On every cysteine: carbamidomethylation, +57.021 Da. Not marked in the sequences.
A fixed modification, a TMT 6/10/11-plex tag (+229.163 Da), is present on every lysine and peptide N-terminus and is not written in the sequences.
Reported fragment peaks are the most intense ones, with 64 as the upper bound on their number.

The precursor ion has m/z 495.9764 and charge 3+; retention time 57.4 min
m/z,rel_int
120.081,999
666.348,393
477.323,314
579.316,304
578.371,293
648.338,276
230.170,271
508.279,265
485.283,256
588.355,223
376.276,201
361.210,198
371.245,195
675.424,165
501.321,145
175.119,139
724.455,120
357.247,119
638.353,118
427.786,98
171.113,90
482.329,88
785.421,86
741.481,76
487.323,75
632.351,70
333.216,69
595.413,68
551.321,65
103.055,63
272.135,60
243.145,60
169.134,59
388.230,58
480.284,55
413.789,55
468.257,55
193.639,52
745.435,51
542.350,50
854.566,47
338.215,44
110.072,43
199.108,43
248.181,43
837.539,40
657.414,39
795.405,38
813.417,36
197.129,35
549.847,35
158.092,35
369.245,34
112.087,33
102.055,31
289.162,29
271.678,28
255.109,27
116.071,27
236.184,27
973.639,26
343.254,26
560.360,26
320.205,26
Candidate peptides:
- RLLELFPVNR (confidence 0.99)
Mods: only the fixed ones | Error: +2.9 ppm | Intensity explained: 43% | Backbone bonds with an ion: 7 of 9 | Protein: eIF5-mimic protein 1 (Bzw2, Q91VK1) | Order taken from the database: L2-E4
Fragment assignments: Imm-E 102.055, Imm-R-NH3 112.087, Imm-F 120.081, y1-NH3 158.092, y1 175.119, b1^2 193.639, tag ion 230.170, y4^2 243.145, y2-NH3 272.135, y2 289.162, b4^2 371.245, y3 388.230, b5^2 427.786, y4-NH3 468.257, b2-NH3 482.329, y4 485.283, b6^2 501.321, b7^2 549.847, b3-NH3 595.413, y5 632.351, b4-NH3 724.455, b4 741.481, y6 745.435, b5-NH3 837.539, b5 854.566

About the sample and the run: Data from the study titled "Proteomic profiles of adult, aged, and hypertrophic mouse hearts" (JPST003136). Sample source (organism): Mus musculus. Enzyme: trypsin. Acquired on Q Exactive with HCD.